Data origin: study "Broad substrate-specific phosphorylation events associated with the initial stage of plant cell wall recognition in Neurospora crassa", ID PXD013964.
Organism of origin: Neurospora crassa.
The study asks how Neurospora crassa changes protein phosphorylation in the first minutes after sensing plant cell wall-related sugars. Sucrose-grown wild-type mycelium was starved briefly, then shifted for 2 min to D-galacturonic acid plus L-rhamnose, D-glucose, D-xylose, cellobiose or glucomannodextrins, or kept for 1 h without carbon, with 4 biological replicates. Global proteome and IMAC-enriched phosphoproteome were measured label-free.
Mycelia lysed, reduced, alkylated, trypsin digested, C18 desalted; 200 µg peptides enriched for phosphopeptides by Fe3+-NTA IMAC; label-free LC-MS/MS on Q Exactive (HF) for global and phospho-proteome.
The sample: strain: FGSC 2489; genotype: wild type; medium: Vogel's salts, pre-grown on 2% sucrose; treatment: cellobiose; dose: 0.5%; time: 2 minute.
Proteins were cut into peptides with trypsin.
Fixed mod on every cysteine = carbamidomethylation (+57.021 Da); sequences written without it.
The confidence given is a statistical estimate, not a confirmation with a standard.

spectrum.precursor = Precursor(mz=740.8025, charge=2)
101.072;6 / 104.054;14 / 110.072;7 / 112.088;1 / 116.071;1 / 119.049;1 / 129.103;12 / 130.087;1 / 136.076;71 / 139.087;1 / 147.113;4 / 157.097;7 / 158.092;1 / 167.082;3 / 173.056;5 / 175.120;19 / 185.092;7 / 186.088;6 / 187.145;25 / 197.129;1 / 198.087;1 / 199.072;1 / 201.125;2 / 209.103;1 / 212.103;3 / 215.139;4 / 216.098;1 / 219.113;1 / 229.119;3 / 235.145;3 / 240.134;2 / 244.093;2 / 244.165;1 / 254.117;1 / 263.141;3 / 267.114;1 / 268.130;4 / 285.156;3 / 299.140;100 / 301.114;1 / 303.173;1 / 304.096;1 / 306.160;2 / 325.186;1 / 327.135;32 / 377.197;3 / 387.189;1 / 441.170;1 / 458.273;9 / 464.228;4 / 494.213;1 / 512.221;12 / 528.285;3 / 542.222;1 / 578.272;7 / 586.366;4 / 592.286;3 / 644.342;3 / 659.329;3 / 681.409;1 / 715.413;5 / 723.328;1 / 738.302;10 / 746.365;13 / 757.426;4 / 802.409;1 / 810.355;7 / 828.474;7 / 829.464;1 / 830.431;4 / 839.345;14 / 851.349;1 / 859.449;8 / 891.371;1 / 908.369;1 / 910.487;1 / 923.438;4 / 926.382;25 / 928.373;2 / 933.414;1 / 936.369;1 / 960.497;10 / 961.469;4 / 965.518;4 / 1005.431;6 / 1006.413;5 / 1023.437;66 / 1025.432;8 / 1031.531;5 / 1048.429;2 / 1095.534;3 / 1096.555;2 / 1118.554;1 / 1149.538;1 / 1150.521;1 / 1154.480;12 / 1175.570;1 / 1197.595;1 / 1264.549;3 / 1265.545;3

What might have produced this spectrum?
YYMPSTCNSAMR - almost certain

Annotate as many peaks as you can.
- imm(M), 104.05
- imm(R-17), 112.09
- imm(Y), 136.08
- int(PS-28), 157.10
- y1-17, 158.09
- int(PS-18), 167.08
- y1, 175.12
- int(PS), 185.09
- a2, 299.14
- y2, 306.16
- b2, 327.14
- y3, 377.20
- y4, 464.23
- y9^2, 512.22
- y5, 578.27
- y6, 738.30
- y7, 839.35
- y8-18, 908.37
- y8, 926.38
- y9-18, 1005.43
- y9-17, 1006.41
- y9, 1023.44
- y10, 1154.48

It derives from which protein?
GMF family protein (NCU10777, A7UX90), residues 93 to 104.